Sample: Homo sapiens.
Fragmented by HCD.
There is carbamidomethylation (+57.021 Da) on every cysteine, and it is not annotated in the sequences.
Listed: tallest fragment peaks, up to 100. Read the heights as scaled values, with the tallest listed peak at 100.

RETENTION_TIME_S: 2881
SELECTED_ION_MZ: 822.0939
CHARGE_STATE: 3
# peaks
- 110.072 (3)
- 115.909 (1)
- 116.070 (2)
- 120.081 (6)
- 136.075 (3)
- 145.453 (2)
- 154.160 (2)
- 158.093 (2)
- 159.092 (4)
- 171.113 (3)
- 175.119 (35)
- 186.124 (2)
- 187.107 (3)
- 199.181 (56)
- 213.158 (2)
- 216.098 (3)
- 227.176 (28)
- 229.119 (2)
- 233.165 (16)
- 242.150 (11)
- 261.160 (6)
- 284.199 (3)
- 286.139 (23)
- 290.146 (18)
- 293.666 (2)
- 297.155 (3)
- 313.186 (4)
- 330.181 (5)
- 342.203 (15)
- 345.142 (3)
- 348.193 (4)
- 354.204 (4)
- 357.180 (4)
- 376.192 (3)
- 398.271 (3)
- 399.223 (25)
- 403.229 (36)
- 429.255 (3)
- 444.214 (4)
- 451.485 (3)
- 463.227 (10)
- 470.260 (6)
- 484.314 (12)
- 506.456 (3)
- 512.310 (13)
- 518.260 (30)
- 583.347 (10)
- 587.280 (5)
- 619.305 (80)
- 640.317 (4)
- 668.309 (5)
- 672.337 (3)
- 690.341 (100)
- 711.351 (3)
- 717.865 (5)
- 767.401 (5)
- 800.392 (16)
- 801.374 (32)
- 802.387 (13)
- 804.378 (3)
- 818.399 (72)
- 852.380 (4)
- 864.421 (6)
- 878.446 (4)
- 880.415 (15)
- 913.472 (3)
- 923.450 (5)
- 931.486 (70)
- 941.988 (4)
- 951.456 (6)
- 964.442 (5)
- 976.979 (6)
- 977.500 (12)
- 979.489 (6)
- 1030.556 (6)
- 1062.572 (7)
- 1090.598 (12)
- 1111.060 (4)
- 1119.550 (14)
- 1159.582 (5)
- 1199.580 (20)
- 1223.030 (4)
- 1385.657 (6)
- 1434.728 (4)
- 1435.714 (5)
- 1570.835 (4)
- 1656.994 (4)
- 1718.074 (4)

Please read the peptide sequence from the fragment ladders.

The precursor sits at m/z 822.0939 with charge 3+, so the neutral mass is 2463.260 Da.

Reading from the C-terminal end, the y series starts at water plus a proton (19.018):
y1 175.119: +156.101 = R
y2 290.146: +115.027 = D
y3 403.229: +113.083 = L/I
y4 518.260: +115.031 = D
y5 619.305: +101.045 = T
y6 690.341: +71.036 = A
y7 818.399: +128.058 = Q
y8 931.486: +113.087 = L/I
y9 1030.556: +99.070 = V
y10 1159.582: +129.026 = E
Remainder from the last y ion to MH+: 1304.69 = an open gap

Reading the b ions from the N-terminus, with a proton (1.007) as the start:
b2 227.176: +226.169 = possibly L/I + L/I
b3 342.203: +115.027 = D
b4 399.223: +57.020 = G
b5 512.310: +113.087 = L/I
b6 583.347: +71.037 = A
b ion 1090.598: +507.251 = an open gap
b ion 1434.728: +344.130 = an open gap

Between the cleavages of b 1090.598 and y 1159.582, by the precursor mass: 215.09 = maybe N + T, or Q + S; order not shown

Combined: [gap 226.169]DGLA[gap 507.251][gap 215.09]EVLQATDLDR. These steps give only the mass of each gap. Read L as L or I.

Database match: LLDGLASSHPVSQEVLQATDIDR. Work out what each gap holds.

LL weighs 226.168, for the gap of 226.169.
SSHPV weighs 507.244, for the gap of 507.251.
SQ weighs 215.091, for the gap of 215.09.
The peptide's calculated mass is 2463.261 Da.

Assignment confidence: secure
Identified fragments: 110.072 -> imm. H, 158.093 -> y1-NH3, 171.113 -> internal GL, 175.119 -> y1, 187.107 -> internal VS, 199.181 -> a2, 213.158 -> internal VL, 216.098 -> internal SQ, 227.176 -> b2, 229.119 -> internal LD, 242.150 -> internal LQ, 286.139 -> internal LDG, 290.146 -> y2, 313.186 -> internal LQA, 342.203 -> b3, 345.142 -> internal SQE, 357.180 -> internal QEV, 399.223 -> b4, 403.229 -> y3, 470.260 -> internal QEVL, 484.314 -> a5, 512.310 -> b5, 518.260 -> y4, 583.347 -> b6, 619.305 -> y5, 672.337 -> y6-H2O, 690.341 -> y6, 717.865 -> b14(2+), 767.401 -> b15(2+), 800.392 -> y7-H2O, 801.374 -> y7-NH3, 818.399 -> y7, 913.472 -> y8-H2O, 931.486 -> y8, 976.979 -> y18(2+), 1030.556 -> y9, 1090.598 -> b11, 1119.550 -> y21(2+), 1159.582 -> y10, 1434.728 -> b14